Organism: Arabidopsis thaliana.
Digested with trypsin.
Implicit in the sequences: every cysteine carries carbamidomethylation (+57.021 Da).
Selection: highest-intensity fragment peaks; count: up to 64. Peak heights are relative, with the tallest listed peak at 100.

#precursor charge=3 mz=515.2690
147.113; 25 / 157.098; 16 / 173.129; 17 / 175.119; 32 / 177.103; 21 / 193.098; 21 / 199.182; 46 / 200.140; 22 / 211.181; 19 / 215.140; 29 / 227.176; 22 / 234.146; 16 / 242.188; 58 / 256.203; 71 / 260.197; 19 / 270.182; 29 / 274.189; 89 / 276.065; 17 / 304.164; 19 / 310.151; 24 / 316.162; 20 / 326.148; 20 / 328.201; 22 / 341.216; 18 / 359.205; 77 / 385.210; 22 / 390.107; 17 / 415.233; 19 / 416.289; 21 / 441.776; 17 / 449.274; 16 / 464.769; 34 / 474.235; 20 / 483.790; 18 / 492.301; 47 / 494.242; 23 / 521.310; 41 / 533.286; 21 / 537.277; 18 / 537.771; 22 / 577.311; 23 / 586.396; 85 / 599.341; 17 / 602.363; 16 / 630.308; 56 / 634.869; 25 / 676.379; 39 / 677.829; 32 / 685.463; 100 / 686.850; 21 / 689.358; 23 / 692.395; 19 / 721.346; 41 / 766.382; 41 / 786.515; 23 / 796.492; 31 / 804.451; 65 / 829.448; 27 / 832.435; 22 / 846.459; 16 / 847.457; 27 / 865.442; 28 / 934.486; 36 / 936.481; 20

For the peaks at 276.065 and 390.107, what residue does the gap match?
A difference of 114.042 is observed; it matches asparagine (N), residue mass 114.043.

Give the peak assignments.
359.205 = y3, 521.310 = y9 2+, 464.769 = y8 2+, 175.119 = y1, 829.448 = y7, 634.869 = y11 2+, 474.235 = y4, 692.395 = y12 2+, 415.233 = y7 2+, 390.107 = b3, 276.065 = b2

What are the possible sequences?
CDNLLVNLKDPSR
Match confidence: secure, 99%

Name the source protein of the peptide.
RAF-like serine/threonine-protein kinase 20 (RAF20, Q9SAJ2), residues 1096 to 1108; the same sequence is also encoded elsewhere (other genes: 6).

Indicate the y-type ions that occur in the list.
y1, y3, y4, y7, y8, y9, y11 and y12.